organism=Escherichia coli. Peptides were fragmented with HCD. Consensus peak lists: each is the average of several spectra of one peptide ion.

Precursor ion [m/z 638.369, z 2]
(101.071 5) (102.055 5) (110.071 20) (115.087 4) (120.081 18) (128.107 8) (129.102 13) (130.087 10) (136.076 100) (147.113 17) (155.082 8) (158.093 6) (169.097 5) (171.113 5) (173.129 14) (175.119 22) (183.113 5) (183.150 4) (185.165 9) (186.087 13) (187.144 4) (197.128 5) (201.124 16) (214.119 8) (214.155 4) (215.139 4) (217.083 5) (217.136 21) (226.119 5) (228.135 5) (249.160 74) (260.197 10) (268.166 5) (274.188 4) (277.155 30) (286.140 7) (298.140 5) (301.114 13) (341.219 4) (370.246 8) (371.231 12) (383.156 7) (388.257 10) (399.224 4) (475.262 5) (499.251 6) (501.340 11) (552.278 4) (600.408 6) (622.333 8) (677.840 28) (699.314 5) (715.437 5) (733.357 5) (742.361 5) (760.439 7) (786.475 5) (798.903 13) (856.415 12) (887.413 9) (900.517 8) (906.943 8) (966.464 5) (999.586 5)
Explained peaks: 147.113 -> y1; 260.197 -> y2; 388.257 -> y3; 501.340 -> y4; 600.408 -> y5; 715.437 -> y6; 786.475 -> y7; 900.517 -> y8; 999.586 -> y9; 277.155 -> b2; 129.102 -> y1-H2O; 130.087 -> y1-NH3; 370.246 -> y3-H2O; 371.231 -> y3-NH3; 249.160 -> a2; 158.093 -> internal NA-CO; 186.087 -> internal NA; 214.119 -> internal VN; 286.140 -> internal ADV; 301.114 -> internal NAD; 341.219 -> internal VIQ; 399.224 -> internal ADVI; 101.071 -> imm. Q; 136.076 -> imm. Y
Possible sequences: {"YLVNADVIQIK": "99%"}
Elemental formula: C59H98N14O17; Cleavages seen: 9 of 10; Protein match: Glutamate synthase [NADPH] large chain (gltB, P09831); Position in protein: 921-931; Stretches of unproven order: Y1-L2